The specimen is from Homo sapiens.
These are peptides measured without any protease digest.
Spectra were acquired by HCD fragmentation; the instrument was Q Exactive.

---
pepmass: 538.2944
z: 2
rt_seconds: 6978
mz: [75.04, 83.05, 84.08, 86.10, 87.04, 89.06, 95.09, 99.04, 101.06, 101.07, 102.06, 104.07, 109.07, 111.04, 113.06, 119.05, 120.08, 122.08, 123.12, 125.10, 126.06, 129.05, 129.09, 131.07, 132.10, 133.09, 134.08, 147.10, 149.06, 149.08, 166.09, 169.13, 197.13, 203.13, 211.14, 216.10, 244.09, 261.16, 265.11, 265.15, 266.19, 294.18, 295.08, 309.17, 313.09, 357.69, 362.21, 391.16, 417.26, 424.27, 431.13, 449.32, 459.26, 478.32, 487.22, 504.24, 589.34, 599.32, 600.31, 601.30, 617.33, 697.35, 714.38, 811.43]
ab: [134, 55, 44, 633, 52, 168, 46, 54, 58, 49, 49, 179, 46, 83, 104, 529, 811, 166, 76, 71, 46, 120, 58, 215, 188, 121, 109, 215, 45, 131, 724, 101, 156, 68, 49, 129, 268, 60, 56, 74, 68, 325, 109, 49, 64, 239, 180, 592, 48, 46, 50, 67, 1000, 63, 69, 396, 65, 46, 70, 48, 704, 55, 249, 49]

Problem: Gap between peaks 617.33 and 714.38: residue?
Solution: The gap comes to 97.05. The residue that fits is proline (P), residue mass 97.05.

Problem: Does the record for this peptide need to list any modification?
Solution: No, none.

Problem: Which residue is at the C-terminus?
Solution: Phenylalanine (F).

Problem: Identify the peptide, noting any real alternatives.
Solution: NEFLLPPVF (firm, 99%)

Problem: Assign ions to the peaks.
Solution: {"y1": 166.09, "y2": 265.15, "y3": 362.21, "y4": 459.26, "b2": 244.09, "b3": 391.16, "b4": 504.24, "b5": 617.33, "b6": 714.38, "b7": 811.43, "b4-NH3": 487.22, "b5-H2O": 599.32, "b5-NH3": 600.31, "b6-NH3": 697.35, "a2": 216.10, "a5": 589.34, "int. PV-CO": 169.13, "int. PV": 197.13, "int. LP": 211.14, "int. FL": 261.16, "int. PPV": 294.18, "Imm-L/I": 86.10, "Imm-E": 102.06, "Imm-F": 120.08}